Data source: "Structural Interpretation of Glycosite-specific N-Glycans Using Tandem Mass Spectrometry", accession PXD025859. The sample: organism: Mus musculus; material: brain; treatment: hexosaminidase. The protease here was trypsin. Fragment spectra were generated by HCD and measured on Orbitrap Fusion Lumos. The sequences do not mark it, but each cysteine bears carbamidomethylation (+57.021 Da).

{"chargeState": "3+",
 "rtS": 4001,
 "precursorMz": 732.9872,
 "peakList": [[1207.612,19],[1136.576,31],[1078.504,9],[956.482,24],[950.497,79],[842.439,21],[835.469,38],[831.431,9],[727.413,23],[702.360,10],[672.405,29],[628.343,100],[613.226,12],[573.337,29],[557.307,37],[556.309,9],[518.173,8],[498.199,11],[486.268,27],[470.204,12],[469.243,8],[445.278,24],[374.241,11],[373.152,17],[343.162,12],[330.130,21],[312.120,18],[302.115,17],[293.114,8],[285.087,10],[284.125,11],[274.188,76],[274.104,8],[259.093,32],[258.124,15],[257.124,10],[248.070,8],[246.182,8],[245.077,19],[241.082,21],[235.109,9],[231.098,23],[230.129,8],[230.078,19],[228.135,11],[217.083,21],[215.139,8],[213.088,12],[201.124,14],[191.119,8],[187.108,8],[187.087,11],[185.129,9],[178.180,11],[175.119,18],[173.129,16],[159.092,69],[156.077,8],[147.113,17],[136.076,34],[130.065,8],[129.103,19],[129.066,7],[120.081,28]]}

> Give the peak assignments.
136.08 (immonium Y), 175.12 (y1), 217.08 (a2), 245.08 (b2), 274.10 (internal Q(deam)SG), 274.19 (y2), 284.13 (internal APD), 343.16 (internal LND), 469.24 (y4-NH3), 486.27 (y4), 518.17 (b5), 557.31 (y5), 628.34 (y6), 727.41 (y7), 842.44 (y8), 956.48 (y9)

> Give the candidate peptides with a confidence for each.
DQ(deam)SGEYECSALNDVAAPDVR (0.95)

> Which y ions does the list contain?
y1, y2, y4, y5, y6, y7, y8 and y9.

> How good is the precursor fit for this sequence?
The theoretical m/z is 732.9832, which gives an error of +5.5 ppm.

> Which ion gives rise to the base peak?
m/z 628.343 represents y6, namely the last 6 residues (AAPDVR), charge 1+.

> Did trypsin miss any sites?
Zero missed sites.